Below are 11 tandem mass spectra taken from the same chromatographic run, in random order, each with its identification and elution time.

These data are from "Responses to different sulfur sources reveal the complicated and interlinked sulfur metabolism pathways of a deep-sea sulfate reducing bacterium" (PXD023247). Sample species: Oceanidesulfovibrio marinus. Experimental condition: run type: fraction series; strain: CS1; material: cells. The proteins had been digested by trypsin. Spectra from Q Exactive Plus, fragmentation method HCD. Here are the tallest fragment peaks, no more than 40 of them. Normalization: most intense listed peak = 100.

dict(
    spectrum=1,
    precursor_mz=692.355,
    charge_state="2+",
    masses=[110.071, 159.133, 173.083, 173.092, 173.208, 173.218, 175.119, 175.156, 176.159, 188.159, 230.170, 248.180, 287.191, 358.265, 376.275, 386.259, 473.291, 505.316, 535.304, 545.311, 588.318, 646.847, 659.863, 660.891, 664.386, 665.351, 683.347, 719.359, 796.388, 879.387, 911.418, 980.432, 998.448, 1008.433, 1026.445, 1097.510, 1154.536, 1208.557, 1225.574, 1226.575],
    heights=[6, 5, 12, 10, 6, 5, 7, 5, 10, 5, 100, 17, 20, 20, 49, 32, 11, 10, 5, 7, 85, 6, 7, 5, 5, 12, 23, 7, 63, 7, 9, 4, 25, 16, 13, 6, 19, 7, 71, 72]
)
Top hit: (+229.16)-GVSDMC(+57.02)EK(+229.16), 0.99
Assigned peaks: 230.170 -> whole tag, 588.318 -> b4, 796.388 -> y4, 376.275 -> y1, 386.259 -> b2, 998.448 -> y6, 683.347 -> prec-H2O^2+, 358.265 -> a2, 287.191 -> b1, 1008.433 -> b7, 665.351 -> y3, 473.291 -> b3, 505.316 -> y2, 911.418 -> y5, 879.387 -> b6, 719.359 -> b5, 1097.510 -> y7, 980.432 -> y6-H2O
RT: 19.5 min

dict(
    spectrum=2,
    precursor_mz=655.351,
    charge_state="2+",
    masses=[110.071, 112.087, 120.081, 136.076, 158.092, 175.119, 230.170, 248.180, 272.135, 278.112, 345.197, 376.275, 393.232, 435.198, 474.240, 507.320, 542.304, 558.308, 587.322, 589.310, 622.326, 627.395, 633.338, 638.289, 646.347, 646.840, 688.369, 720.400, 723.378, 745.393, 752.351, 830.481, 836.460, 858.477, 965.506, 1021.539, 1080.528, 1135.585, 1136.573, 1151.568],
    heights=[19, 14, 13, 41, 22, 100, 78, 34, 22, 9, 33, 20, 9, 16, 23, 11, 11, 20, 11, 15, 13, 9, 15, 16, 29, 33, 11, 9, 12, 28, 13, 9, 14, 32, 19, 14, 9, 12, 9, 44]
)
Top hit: (+229.16)-DELTGIYNR, 0.99
Assigned peaks: 175.119 -> y1, 230.170 -> whole tag, 136.076 -> immonium Y, 345.197 -> b1, 646.840 -> prec-NH3^2+, 858.477 -> b6, 646.347 -> prec-H2O^2+, 745.393 -> b5, 474.240 -> b2, 158.092 -> y1-NH3, 272.135 -> y2-NH3, 965.506 -> y8, 435.198 -> y3-NH3, 112.087 -> immonium R-NH3, 1021.539 -> b7, 836.460 -> y7, 622.326 -> y5, 1135.585 -> b8, 723.378 -> y6, 587.322 -> b3, 688.369 -> b4, 830.481 -> a6, 278.112 -> YN internal
RT: 26.7 min

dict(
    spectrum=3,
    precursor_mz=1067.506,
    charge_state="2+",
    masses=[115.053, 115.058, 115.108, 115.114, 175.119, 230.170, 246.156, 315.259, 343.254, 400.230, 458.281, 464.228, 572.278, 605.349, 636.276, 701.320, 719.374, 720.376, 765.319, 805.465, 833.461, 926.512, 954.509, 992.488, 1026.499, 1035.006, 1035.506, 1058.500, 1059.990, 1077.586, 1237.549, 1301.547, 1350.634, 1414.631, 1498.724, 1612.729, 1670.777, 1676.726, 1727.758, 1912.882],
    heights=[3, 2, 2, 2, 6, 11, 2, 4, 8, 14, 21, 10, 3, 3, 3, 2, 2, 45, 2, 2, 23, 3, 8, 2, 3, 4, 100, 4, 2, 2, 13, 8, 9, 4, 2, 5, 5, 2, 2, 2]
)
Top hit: (+229.16)-LDFDIPFYEEGDAM(+15.99)AR, 0.99
Assigned peaks: 1035.506 -> prec-CH4SO^2+, 720.376 -> b4, 833.461 -> b5, 458.281 -> b2, 400.230 -> y4-CH4SO, 1237.549 -> y11-CH4SO, 230.170 -> whole tag, 464.228 -> y4, 1350.634 -> y12-CH4SO, 1301.547 -> y11, 343.254 -> b1, 175.119 -> y1, 1670.777 -> b12, 1612.729 -> y14-CH4SO, 1414.631 -> y12, 1058.500 -> prec-H2O^2+, 315.259 -> a1, 605.349 -> b3, 572.278 -> y6-CH4SO, 636.276 -> y6, 701.320 -> y7-CH4SO, 805.465 -> a5, 1077.586 -> b7, 1676.726 -> y14, 246.156 -> y2, 1727.758 -> y15-CH4SO, 765.319 -> y7, 1498.724 -> b10
RT: 53.2 min

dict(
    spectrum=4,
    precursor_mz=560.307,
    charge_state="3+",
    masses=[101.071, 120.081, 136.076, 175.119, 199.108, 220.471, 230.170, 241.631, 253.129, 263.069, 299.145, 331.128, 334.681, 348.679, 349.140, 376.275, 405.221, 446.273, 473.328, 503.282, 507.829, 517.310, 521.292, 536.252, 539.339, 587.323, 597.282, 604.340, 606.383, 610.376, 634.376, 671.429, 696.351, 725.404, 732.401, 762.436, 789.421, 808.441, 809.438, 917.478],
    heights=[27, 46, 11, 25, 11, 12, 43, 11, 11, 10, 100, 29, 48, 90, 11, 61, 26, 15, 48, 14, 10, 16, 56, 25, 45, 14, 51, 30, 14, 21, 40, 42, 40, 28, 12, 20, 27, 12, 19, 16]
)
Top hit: (+229.16)-GFSIQQGQSAASLR, 0.99
Assigned peaks: 521.292 -> b3, 120.081 -> immonium F, 230.170 -> whole tag, 634.376 -> b4, 604.340 -> y6, 789.421 -> y8, 101.071 -> immonium Q, 175.119 -> y1, 762.436 -> b5, 917.478 -> y9, 517.310 -> y5, 446.273 -> y4, 606.383 -> a4, 503.282 -> b3-H2O, 732.401 -> y7
RT: 29.2 min

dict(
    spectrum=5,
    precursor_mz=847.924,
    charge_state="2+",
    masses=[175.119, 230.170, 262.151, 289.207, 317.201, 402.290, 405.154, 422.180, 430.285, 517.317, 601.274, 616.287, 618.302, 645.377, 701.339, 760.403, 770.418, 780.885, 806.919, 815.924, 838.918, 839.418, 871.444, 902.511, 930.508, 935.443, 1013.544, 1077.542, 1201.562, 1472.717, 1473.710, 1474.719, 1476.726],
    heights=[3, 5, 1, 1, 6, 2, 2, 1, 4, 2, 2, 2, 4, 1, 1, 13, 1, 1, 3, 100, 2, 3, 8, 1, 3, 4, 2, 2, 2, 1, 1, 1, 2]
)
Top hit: (+229.16)-SISQDGLM(+15.99)PVC(+57.02)SR, 0.99
Assigned peaks: 815.924 -> prec-CH4SO^2+, 760.403 -> b5, 871.444 -> y8-CH4SO, 317.201 -> b1, 230.170 -> whole tag, 430.285 -> b2, 618.302 -> y5, 935.443 -> y8, 175.119 -> y1, 930.508 -> b7, 839.418 -> prec-H2O^2+ M+1, 838.918 -> prec-H2O^2+, 1077.542 -> b8, 1013.544 -> b8-CH4SO, 601.274 -> y5-NH3, 405.154 -> y3-NH3, 517.317 -> b3, 1201.562 -> y11-CH4SO, 402.290 -> a2, 289.207 -> a1, 645.377 -> b4, 902.511 -> a7, 262.151 -> y2, 422.180 -> y3, 701.339 -> y6-CH4SO
RT: 24.5 min

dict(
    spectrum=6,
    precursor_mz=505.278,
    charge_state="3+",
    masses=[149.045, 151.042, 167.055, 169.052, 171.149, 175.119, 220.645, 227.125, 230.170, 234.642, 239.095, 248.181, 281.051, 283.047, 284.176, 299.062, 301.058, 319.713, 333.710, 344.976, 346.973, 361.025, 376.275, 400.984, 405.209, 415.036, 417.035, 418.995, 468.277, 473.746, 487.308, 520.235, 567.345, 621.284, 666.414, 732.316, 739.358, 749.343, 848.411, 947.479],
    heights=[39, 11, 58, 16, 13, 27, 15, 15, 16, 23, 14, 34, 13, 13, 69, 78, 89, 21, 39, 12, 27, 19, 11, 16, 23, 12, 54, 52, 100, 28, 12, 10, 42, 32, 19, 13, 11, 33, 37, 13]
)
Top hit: (+229.16)-THVVVQTDTER, 0.99
Assigned peaks: 468.277 -> b2, 284.176 -> b3^2+, 567.345 -> b3, 333.710 -> b4^2+, 848.411 -> y7, 749.343 -> y6, 621.284 -> y5, 175.119 -> y1, 234.642 -> b2^2+, 405.209 -> y3, 666.414 -> b4, 230.170 -> whole tag, 947.479 -> y8, 732.316 -> y6-NH3, 520.235 -> y4
RT: 11.9 min

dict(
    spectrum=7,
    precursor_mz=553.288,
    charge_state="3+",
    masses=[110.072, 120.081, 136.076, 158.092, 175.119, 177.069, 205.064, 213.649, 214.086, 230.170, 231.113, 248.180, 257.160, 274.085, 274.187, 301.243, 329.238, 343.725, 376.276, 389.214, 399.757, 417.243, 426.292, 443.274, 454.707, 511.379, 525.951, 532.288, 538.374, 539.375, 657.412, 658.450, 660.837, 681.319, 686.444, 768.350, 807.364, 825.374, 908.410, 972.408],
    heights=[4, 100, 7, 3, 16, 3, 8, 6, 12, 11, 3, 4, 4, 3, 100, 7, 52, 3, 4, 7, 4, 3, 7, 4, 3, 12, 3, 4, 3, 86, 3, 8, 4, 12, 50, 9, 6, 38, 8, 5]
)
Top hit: (+229.16)-VPLFM(+15.99)GSEYDVR, 0.99
Assigned peaks: 120.081 -> immonium F, 274.187 -> y2, 539.375 -> b3, 329.238 -> b1, 686.444 -> b4, 825.374 -> y7, 175.119 -> y1, 511.379 -> a3, 681.319 -> y5, 230.170 -> whole tag, 768.350 -> y6, 205.064 -> M(+15.99)G internal, 908.410 -> y8-CH4SO, 658.450 -> a4, 301.243 -> a1, 389.214 -> y3, 136.076 -> immonium Y, 426.292 -> b2, 807.364 -> y7-H2O, 972.408 -> y8, 257.160 -> y2-NH3, 177.069 -> M(+15.99)G-CO internal, 158.092 -> y1-NH3
RT: 42.7 min

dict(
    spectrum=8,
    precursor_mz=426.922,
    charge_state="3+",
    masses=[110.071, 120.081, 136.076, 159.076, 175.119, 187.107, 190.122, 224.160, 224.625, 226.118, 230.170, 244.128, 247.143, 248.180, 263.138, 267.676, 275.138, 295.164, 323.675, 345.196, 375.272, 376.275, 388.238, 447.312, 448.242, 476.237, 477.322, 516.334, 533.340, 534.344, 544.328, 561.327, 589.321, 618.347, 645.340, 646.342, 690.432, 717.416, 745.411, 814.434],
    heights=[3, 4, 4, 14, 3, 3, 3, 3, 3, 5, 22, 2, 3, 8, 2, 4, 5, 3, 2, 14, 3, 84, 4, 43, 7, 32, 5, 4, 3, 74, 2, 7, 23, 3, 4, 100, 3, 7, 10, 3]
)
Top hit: (+229.16)-DMLGVSAK(+229.16), 0.99
Assigned peaks: 646.342 -> b4, 376.275 -> y1, 534.344 -> y3, 447.312 -> y2, 476.237 -> b2, 589.321 -> b3, 230.170 -> whole tag, 345.196 -> b1, 159.076 -> SA internal, 745.411 -> b5, 448.242 -> a2, 717.416 -> a5, 561.327 -> a3, 226.118 -> GVS-H2O internal, 516.334 -> y3-H2O, 267.676 -> y3^2+, 187.107 -> VS internal, 814.434 -> b6-H2O, 618.347 -> a4, 690.432 -> y5, 224.160 -> y2^2+, 244.128 -> GVS internal
RT: 31.1 min

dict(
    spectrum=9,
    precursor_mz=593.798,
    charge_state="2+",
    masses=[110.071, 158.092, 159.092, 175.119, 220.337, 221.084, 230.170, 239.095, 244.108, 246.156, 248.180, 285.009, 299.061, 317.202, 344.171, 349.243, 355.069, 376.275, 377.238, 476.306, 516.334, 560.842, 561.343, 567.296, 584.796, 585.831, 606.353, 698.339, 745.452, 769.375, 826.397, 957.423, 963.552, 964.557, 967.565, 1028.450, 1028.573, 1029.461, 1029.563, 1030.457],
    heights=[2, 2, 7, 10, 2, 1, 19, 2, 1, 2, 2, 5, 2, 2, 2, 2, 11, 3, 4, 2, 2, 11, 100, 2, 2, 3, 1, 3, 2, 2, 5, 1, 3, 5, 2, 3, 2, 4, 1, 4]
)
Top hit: (+229.16)-SYSMAGWR, 0.99
Assigned peaks: 230.170 -> whole tag, 175.119 -> y1, 159.092 -> immonium W, 826.397 -> b6, 698.339 -> b4, 158.092 -> y1-NH3, 769.375 -> b5, 317.202 -> b1, 584.796 -> prec-H2O^2+, 567.296 -> b3, 344.171 -> y2-NH3
RT: 27.2 min

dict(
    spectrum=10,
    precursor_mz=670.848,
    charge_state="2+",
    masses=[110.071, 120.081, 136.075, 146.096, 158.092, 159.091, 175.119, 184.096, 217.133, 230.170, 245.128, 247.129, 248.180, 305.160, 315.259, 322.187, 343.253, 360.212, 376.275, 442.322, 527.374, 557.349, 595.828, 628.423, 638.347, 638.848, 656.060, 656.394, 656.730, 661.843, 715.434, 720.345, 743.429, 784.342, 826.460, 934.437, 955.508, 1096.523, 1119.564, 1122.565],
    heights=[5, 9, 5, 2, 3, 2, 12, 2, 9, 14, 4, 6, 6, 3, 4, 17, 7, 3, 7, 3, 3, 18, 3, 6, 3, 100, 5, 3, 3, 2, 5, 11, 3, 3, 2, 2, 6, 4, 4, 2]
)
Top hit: (+229.16)-LVDWM(+15.99)EFR, 0.99
Assigned peaks: 638.848 -> prec-CH4SO^2+, 557.349 -> b3, 322.187 -> y2, 230.170 -> whole tag, 175.119 -> y1, 720.345 -> y5-CH4SO, 120.081 -> immonium F, 343.253 -> b1, 955.508 -> b6-CH4SO, 715.434 -> a4, 315.259 -> a1, 442.322 -> b2, 305.160 -> y2-NH3, 743.429 -> b4, 158.092 -> y1-NH3, 784.342 -> y5, 934.437 -> y7-CH4SO, 661.843 -> prec-H2O^2+, 159.091 -> immonium W, 826.460 -> b5-CH4SO
RT: 45.5 min

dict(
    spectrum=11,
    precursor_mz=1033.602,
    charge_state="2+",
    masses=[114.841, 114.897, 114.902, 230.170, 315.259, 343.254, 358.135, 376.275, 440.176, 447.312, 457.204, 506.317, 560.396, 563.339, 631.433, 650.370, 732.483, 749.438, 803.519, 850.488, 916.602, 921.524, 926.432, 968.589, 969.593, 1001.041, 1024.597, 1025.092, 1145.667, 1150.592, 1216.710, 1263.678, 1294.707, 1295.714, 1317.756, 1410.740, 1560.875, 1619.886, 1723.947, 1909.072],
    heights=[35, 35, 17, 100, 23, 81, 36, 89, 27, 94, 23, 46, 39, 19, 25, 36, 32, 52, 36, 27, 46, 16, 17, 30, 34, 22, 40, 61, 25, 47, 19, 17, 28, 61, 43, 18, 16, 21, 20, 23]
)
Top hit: (+229.16)-LYGSVTANDIATAIAK(+229.16), 0.99
Assigned peaks: 230.170 -> whole tag, 447.312 -> y2, 376.275 -> y1, 343.254 -> b1, 1025.092 -> prec-NH3^2+, 749.438 -> b5, 1150.592 -> b9, 506.317 -> b2, 916.602 -> y7, 1317.756 -> y11, 1024.597 -> prec-H2O^2+, 560.396 -> y3, 803.519 -> y6, 650.370 -> b4, 732.483 -> y5, 850.488 -> b6, 631.433 -> y4, 1145.667 -> y9, 315.259 -> a1, 1619.886 -> b14, 1723.947 -> y15, 1216.710 -> y10, 563.339 -> b3, 1263.678 -> b10, 921.524 -> b7, 1560.875 -> y14
RT: 48.8 min